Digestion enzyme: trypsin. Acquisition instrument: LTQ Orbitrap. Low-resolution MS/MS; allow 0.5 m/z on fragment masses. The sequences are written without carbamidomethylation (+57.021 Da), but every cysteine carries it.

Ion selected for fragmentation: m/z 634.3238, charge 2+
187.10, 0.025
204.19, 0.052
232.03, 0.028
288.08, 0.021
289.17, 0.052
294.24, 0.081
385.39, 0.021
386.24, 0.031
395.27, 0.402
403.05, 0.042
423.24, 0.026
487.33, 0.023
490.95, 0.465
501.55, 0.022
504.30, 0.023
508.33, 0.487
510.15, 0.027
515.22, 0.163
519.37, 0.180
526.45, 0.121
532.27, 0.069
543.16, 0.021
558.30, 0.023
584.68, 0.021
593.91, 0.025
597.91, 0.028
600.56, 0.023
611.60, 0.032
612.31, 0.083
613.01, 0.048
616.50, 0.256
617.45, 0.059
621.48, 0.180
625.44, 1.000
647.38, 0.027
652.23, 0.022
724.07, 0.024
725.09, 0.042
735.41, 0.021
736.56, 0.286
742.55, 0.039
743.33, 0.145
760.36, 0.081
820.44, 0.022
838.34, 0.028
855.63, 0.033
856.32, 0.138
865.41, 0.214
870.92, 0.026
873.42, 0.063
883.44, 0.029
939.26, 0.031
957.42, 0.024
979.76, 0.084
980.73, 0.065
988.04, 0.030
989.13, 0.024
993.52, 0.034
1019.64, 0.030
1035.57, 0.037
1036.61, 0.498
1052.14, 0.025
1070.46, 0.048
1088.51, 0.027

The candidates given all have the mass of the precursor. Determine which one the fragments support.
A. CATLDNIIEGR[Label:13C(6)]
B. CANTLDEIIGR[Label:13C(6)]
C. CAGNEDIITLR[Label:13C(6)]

Candidate C.

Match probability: 0.99
Fragment ions:
a2: 204.19
b2: 232.03
b3: 289.17
y2: 294.24
b4-NH3: 386.24
y3: 395.27
y4: 508.33
b5-NH3: 515.22
b5: 532.27
y5: 621.48
prec-H2O++: 625.44
b6: 647.38
y6: 736.56
b7-NH3: 743.33
b7: 760.36
b8-NH3: 856.32
y7: 865.41
b8: 873.42
b9-NH3: 957.42
y8: 979.76
y8 isotope: 980.73
y9-NH3: 1019.64
y9: 1036.61
b10-NH3: 1070.46